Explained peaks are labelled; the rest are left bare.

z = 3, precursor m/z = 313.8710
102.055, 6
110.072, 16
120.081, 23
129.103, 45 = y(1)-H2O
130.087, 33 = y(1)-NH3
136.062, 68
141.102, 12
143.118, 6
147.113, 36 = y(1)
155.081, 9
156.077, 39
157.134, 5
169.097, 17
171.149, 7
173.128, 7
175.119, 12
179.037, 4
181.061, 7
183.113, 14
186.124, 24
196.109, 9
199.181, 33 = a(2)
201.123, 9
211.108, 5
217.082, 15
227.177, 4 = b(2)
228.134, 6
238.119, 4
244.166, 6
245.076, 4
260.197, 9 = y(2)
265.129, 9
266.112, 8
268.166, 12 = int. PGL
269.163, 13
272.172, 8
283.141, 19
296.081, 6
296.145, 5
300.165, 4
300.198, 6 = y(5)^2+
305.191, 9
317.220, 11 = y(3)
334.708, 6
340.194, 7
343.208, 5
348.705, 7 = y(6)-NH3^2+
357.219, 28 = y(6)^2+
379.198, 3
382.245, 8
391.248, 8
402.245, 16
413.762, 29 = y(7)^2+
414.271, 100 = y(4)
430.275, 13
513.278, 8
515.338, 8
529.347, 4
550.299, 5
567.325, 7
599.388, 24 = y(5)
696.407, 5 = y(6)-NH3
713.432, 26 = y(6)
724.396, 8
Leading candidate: ILNK[Carbamidomethyl]PGLK 0.45 or LLNK[Carbamidomethyl]PGLK 0.45
Observed mass: 938.591 Da

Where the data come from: Cleavage enzyme: trypsin. The measurements used Q Exactive as the mass spectrometer and HCD for fragmentation.